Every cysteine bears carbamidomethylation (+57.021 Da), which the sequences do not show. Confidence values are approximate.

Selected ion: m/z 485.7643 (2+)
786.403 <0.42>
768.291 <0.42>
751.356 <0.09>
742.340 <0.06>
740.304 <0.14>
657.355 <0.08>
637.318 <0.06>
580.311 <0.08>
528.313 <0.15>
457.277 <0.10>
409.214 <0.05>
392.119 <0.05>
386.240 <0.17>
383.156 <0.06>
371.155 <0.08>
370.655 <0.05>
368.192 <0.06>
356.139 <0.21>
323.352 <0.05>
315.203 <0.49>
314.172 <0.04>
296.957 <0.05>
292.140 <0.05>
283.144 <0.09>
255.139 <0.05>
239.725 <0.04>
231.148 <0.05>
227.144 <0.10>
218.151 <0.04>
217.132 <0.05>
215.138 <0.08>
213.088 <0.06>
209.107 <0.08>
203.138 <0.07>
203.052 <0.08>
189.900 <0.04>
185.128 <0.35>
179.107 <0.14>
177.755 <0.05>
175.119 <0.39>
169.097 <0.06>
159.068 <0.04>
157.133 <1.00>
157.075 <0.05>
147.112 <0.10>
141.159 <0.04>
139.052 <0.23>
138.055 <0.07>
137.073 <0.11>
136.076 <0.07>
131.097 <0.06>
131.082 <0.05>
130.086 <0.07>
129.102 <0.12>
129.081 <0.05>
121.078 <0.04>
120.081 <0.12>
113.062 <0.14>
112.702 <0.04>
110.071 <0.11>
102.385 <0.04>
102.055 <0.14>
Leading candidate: AIEEAAAPAK (0.99)
Formula: C42H71N11O15; Precursor mass error: +1.0 ppm; Explained intensity: 44%; Cleavages seen: 8 of 9; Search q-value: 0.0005; Source protein: ACT domain-containing protein (LOC112275206, A0A2K1IM05); Residues: 56-65; Taxon: Physcomitrium patens; Residues the ladder does not order: A1-I2
Fragment matches:
786.403 <0.42> [y8]
768.291 <0.42> [?]
751.356 <0.09> [?]
742.340 <0.06> [?]
740.304 <0.14> [?]
657.355 <0.08> [y7]
637.318 <0.06> [?]
580.311 <0.08> [?]
528.313 <0.15> [y6]
457.277 <0.10> [y5]
409.214 <0.05> [?]
392.119 <0.05> [?]
386.240 <0.17> [y4]
383.156 <0.06> [?]
371.155 <0.08> [?]
370.655 <0.05> [?]
368.192 <0.06> [?]
356.139 <0.21> [?]
323.352 <0.05> [?]
315.203 <0.49> [y3]
314.172 <0.04> [b3]
296.957 <0.05> [?]
292.140 <0.05> [?]
283.144 <0.09> [?]
255.139 <0.05> [?]
239.725 <0.04> [?]
231.148 <0.05> [?]
227.144 <0.10> [?]
218.151 <0.04> [y2]
217.132 <0.05> [?]
215.138 <0.08> [?]
213.088 <0.06> [?]
209.107 <0.08> [?]
203.138 <0.07> [?]
203.052 <0.08> [?]
189.900 <0.04> [?]
185.128 <0.35> [b2]
179.107 <0.14> [?]
177.755 <0.05> [?]
175.119 <0.39> [?]
169.097 <0.06> [int(AP)]
159.068 <0.04> [?]
157.133 <1.00> [a2]
157.075 <0.05> [?]
147.112 <0.10> [y1]
141.159 <0.04> [?]
139.052 <0.23> [?]
138.055 <0.07> [?]
137.073 <0.11> [?]
136.076 <0.07> [?]
131.097 <0.06> [?]
131.082 <0.05> [?]
130.086 <0.07> [y1-NH3]
129.102 <0.12> [y1-H2O]
129.081 <0.05> [?]
121.078 <0.04> [?]
120.081 <0.12> [?]
113.062 <0.14> [?]
112.702 <0.04> [?]
110.071 <0.11> [?]
102.385 <0.04> [?]
102.055 <0.14> [imm. E]

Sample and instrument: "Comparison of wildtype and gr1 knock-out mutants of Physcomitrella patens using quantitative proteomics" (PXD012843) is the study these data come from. The sample analysed here came from Physcomitrium patens. Recorded for this sample: material: protonema; treatment: high light; time: 1 h; mixed genotypes: wild type background (plastid roGFP2 sensor line) and gr1 knockout. Proteolytic enzyme: trypsin. Instrument = Q Exactive; fragmentation = HCD.